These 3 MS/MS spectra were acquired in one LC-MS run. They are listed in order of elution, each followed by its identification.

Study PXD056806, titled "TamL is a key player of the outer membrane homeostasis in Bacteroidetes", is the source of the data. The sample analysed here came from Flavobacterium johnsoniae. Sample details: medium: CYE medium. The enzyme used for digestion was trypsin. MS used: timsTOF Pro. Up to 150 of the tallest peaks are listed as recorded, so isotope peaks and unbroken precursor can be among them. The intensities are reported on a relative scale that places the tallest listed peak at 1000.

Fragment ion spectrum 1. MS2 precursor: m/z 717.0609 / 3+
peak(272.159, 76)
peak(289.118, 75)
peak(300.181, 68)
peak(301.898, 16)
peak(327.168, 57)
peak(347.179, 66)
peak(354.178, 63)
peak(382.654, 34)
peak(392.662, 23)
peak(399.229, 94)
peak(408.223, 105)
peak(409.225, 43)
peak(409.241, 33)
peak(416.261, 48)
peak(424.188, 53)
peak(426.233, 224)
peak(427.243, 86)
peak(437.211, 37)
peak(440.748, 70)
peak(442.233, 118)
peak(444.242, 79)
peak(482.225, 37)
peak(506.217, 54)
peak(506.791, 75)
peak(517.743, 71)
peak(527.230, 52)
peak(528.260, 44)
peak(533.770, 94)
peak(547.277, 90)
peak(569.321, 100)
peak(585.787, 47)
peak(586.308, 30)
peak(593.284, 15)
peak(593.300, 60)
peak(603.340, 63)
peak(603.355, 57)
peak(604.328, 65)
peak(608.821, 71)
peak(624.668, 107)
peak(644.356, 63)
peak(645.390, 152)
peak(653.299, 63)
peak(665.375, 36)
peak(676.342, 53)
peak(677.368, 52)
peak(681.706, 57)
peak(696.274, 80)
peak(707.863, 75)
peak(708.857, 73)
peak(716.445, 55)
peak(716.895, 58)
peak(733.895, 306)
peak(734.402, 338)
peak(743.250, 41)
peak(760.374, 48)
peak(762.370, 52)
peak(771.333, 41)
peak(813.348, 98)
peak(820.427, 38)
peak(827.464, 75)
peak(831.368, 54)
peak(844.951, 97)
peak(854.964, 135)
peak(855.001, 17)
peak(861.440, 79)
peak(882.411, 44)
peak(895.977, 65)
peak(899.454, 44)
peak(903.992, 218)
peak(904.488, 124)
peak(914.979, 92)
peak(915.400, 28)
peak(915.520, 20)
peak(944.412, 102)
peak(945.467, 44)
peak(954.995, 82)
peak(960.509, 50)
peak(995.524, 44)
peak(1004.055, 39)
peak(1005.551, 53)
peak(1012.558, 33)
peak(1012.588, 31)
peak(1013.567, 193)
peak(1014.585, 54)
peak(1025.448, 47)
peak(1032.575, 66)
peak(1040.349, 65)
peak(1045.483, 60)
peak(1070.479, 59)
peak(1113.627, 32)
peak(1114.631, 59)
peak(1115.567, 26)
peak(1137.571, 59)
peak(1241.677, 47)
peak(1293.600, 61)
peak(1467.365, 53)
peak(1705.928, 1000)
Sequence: AAVTTPAAPQQTPAQLAADKAK, fairly confident
Modifications: none; Formula: C93H157N27O31; Intensity explained: 40%; Protein: Protein involved in gliding motility SprD (SAMN05444388_108159, A0A1M5RII7)
Peak annotations:
272.159  internal-AVT
354.178  internal-PQQ
426.233  b5-H2O
444.242  b5
506.791  y10^2
586.308  y6-NH3
593.300  internal-PAAPQQ
603.340  y6
665.375  b8-H2O
733.895  y14^2
734.402  y14^2 13C
827.464  y8-NH3
844.951  y17-NH3^2
903.992  y18^2
904.488  y18^2 13C
915.520  y9
995.524  y20-NH3^2
1004.055  y20^2
1012.588  y10
1113.627  y11
1137.571  b12
1241.677  y12
1705.928  y17

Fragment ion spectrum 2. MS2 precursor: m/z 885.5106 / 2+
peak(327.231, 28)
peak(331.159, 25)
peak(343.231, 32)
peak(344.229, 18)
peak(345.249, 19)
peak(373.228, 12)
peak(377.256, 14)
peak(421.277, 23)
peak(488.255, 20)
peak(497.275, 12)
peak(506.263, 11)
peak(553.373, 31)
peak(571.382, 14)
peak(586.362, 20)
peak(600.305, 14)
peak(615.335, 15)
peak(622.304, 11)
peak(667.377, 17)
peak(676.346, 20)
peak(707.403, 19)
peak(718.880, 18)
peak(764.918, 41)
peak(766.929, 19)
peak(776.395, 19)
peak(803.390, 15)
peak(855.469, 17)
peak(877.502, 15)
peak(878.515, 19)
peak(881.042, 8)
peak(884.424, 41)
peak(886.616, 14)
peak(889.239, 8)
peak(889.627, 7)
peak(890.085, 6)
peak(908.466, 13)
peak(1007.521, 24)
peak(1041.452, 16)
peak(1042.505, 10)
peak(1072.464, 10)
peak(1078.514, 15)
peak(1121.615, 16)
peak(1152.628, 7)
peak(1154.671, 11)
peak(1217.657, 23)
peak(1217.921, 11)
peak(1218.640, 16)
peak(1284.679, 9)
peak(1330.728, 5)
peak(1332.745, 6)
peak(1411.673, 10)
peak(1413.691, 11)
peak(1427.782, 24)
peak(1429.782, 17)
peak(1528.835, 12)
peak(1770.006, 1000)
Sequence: KITPLPLTEASLEMVK, fairly confident
Modifications: none; Formula: C80H140N18O24S; Intensity explained: 65%; Protein: LysR family transcriptional regulator, regulator for metE and metH (SAMN05444388_10868, A0A1M5RAV1)
Peak annotations:
343.231  b3
488.255  y4-H2O
506.263  y4
553.373  b5
764.918  y14^2
1007.521  y9
1217.657  y11
1330.728  y12
1427.782  y13
1528.835  y14
1770.006  parent

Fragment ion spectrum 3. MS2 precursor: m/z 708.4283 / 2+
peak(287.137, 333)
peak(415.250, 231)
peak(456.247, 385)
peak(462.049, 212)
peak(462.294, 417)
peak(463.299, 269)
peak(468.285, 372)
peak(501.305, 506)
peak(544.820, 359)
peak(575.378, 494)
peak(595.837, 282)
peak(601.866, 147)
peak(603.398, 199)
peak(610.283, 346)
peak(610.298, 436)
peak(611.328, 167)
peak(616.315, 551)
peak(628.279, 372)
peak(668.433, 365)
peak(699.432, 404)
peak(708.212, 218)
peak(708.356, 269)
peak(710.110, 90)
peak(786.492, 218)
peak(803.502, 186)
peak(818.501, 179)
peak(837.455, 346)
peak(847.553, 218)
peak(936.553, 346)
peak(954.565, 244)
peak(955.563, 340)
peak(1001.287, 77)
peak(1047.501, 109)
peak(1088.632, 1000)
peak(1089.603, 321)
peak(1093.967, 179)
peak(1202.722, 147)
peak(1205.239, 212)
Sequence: LTLSAQNILTITK, fairly confident
Modifications: none; Formula: C63H114N16O20; Intensity explained: 38%; Protein: SusC-like TonB-dependent receptor (Fjoh_2020, A5FIC3)
Peak annotations:
287.137  internal-SAQ
462.294  y4
463.299  y4 13C
468.285  b5-H2O
501.305  y9^2
544.820  y10^2
575.378  y5
936.553  b9-H2O
954.565  b9
1088.632  y10